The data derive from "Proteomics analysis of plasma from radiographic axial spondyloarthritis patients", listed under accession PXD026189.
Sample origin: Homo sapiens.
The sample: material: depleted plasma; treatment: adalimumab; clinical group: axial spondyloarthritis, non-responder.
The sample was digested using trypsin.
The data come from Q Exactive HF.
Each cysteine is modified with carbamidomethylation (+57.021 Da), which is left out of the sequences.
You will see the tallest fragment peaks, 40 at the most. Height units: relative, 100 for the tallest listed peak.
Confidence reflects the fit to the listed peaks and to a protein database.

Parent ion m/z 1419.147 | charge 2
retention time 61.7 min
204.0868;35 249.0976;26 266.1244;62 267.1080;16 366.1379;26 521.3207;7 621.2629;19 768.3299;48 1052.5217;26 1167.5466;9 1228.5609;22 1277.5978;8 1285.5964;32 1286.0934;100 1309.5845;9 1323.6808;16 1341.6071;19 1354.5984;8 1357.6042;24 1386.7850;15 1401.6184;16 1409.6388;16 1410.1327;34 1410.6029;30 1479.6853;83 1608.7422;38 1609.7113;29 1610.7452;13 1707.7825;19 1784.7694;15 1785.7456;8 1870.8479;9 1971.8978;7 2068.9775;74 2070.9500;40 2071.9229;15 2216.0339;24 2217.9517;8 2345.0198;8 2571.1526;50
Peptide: HQPQ(+0.98)EFPTYVEPTNDEICEAFRK selected as M+1
Certainty: 90%
Mods: deamidation on Q4
Chemical formula: C125H182N32O42S
Monoisotopic mass: 2835.2810 Da
Matched intensity: 70%
Bond coverage: 11 of 22
Assignments: 521.3207 y_4+ | 1052.5217 y_8+ | 1167.5466 y_9+ | 1479.6853 y_12+ | 1608.7422 y_13+ | 1707.7825 y_14+ | 1870.8479 y_15+ | 1971.8978 y_16+ | 2068.9775 y_17+ | 2216.0339 y_18+ | 2571.1526 y_21+ | 1286.0934 y_21++ | 266.1244 b_2+ | 621.2629 b_5+ | 768.3299 b_6+ | 1228.5609 b_10+ | 1357.6042 b_11+ | 1784.7694 b_15+ | 1277.5978 y_21-NH3++ | 1341.6071 y_22-NH3++ | 249.0976 b_2-NH3+ | 1409.6388 precursor-H2O++ | 1410.1327 precursor-NH3++